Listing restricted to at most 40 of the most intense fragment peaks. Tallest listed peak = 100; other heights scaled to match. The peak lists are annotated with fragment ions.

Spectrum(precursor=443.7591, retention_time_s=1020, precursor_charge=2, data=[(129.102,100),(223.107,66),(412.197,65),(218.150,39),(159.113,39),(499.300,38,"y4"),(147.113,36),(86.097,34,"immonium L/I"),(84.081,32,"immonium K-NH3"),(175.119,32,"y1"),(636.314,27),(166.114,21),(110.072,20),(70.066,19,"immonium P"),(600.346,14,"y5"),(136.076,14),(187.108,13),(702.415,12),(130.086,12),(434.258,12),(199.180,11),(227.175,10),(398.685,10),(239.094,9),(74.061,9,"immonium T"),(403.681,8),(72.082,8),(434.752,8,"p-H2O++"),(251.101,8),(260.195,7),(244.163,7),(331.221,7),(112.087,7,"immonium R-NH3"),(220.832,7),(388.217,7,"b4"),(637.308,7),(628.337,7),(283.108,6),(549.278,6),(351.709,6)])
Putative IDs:
- GTKTPINR 90%
Mods: none
Theoretical neutral mass: 885.5032 Da
Intensity explained: 25%
Cleavages seen: 3 of 7
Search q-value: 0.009
Organism: Homo sapiens

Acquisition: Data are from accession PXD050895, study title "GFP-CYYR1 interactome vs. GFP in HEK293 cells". Sample origin: Homo sapiens. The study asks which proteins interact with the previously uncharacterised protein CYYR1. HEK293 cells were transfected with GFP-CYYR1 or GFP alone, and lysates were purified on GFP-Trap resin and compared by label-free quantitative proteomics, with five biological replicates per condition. For digestion, trypsin was used. Precursors were fragmented using HCD; instrument: Q Exactive HF-X.